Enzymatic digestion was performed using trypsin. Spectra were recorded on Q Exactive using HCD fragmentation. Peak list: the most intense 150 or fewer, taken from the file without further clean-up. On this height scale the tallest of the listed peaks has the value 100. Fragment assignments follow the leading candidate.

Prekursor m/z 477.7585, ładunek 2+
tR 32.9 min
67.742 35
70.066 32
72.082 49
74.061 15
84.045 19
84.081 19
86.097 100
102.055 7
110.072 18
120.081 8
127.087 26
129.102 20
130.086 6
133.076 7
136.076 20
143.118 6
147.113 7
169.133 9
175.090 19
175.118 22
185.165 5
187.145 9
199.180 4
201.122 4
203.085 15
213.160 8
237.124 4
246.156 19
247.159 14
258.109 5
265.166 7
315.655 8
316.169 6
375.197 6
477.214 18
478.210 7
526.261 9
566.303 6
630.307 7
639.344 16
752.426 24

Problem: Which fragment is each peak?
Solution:
imm. T: 74.061
imm. L/I: 86.097
imm. Y: 136.076
a2: 175.090
y1: 175.118
b2: 203.085
b3: 316.169
y4: 526.261
y5: 639.344
y6: 752.426

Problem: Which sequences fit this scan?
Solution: {"AMILTSYR": 0.98}

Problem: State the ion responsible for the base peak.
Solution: The ion imm. L/I accounts for m/z 86.097: the immonium ion of leucine or isoleucine.